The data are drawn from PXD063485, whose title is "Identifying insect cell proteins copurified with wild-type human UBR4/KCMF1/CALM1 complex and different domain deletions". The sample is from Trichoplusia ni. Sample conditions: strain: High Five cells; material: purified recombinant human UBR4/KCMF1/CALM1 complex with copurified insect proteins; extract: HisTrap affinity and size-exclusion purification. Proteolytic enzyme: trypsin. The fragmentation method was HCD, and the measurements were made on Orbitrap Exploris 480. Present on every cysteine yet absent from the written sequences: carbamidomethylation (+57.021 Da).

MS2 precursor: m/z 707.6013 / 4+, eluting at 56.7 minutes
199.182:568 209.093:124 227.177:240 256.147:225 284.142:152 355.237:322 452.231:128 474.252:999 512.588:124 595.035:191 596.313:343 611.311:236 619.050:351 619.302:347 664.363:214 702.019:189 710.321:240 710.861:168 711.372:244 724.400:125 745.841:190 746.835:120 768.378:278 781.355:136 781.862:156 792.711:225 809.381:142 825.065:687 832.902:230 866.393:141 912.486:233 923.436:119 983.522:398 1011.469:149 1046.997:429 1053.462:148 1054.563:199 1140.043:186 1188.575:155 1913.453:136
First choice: LLQPPWADELEDAGTHAASTLHPAMR
Match probability: 0.99
Error: +0.1 ppm
Intensity explained: 75%
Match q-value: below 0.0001
Protein match: Transcription factor capicua isoform X1 (LOC113499164, A0A7E5W3W3)
Position in protein: 281-306
Measured neutral mass: 2826.376 Da
Order not fixed by the main ion series: D8-L10, A13-T15, S19-T20, P23-R26
What each peak is:
199.18	a2
227.18	b2
256.15	int. PW-CO
284.14	int. PW
355.24	b3
452.23	int. PPWA
474.25	y4
512.59	y15(3+)
596.31	y11(2+)
611.31	y5
619.05	y23(4+)
619.30	y23(4+) M+1
710.86	y14(2+)
724.40	y6
768.38	y15(2+)
792.71	y22(3+)
825.07	y23(3+)
832.90	y16(2+)
912.49	y8
983.52	y9
1011.47	y19(2+)
1047.00	y20(2+)
1054.56	y10
1140.04	y21(2+)
1188.58	y22(2+)